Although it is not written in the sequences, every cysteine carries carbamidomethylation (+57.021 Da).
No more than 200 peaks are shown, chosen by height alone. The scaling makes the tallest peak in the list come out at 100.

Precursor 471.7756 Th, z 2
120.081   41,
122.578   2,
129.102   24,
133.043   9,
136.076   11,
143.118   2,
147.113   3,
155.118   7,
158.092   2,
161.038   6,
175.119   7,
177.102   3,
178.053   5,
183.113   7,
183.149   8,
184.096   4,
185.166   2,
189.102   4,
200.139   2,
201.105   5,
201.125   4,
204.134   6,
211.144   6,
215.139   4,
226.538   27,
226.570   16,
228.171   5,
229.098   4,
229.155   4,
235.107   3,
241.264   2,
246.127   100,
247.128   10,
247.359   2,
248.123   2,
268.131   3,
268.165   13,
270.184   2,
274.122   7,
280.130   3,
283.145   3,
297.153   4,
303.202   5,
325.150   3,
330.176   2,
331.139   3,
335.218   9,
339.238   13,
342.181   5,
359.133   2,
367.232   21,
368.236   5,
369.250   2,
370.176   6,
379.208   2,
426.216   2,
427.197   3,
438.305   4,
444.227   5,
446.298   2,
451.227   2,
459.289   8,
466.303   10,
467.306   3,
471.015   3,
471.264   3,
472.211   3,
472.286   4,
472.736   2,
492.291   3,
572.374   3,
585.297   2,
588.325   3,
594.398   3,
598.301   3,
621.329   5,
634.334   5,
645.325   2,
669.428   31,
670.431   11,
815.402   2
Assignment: CIPLGVVKG (prob. 0.98)
Elemental formula: C42H75N11O11S
Monoisotopic mass: 941.5368 Da
Precursor mass error: -0.2 ppm
Share of listed intensity explained: 43%
Bonds covered: 5 of 8
Neutral mass: 941.537 Da
Residues whose order the peaks leave open: C1-I2, G5-V6, K8-G9
Marked peaks:
246.127	a2
669.428	y7
367.232	internal PLGV
268.165	internal PLG
670.431	y7+i
466.303	internal PLGVV
247.128	a2+i
133.043	a1
335.218	y7²⁺
459.289	y5
274.122	b2
204.134	y2
303.202	y3
368.236	internal PLGV+i
467.306	internal PLGVV+i
594.398	internal PLGVVK
572.374	y6
369.250	internal LGVV

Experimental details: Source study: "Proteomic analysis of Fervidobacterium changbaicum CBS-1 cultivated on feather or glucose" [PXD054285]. The biological source of the sample is Fervidobacterium changbaicum. Experimental condition: strain: CBS-1; genome: CP026721. Cleaved with trypsin. Data acquired on Orbitrap Exploris 480.